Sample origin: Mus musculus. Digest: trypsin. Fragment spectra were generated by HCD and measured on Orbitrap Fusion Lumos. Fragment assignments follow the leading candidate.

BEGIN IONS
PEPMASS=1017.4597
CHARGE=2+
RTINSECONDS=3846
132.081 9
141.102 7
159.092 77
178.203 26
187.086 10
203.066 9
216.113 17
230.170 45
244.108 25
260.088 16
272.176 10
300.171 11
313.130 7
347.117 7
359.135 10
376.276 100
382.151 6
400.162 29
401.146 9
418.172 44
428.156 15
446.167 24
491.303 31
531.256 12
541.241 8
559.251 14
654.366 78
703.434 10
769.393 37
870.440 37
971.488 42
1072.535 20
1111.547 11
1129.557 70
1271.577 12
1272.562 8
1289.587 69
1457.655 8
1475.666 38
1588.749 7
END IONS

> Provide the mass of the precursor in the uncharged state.
Using (m/z − 1.00728) × 2, the mass is 2032.905 Da.

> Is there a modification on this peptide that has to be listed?
Yep: carbamidomethylation on C7 and a TMT 6/10/11-plex tag on K15.

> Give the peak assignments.
376.276 [y1+ +K(tmt)] | 491.303 [y2+ +D] | 654.366 [y3+ +Y] | 769.393 [y4+ +D] | 870.440 [y5+ +T] | 971.488 [y6+ +T] | 1072.535 [y7+ +T] | 1129.557 [y8+ +G] | 1289.587 [y9+ +C(cam)] | 1475.666 [y10+ +W] | 1588.749 [y11+ +L] | 203.066 [b2+ +SD] | 260.088 [b3+ +G] | 446.167 [b4+ +W] | 559.251 [b5+ +L] | 1111.547 [y8-H2O+] | 1271.577 [y9-H2O+] | 1272.562 [y9-NH3+] | 1457.655 [y10-H2O+] | 428.156 [b4-H2O+] | 541.241 [b5-H2O+] | 418.172 [a4+] | 531.256 [a5+] | 216.113 [GW-CO internal] | 244.108 [GW internal] | 272.176 [WL-CO internal] | 300.171 [WL internal] | 347.117 [WC(cam) internal] | 359.135 [DGW internal] | 159.092 [immonium W] | 230.170 [tag ion]

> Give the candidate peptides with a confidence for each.
#1 SDGWLWC(cam)GTTTDYDK(tmt) (99%)

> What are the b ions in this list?
b2, b3, b4 and b5.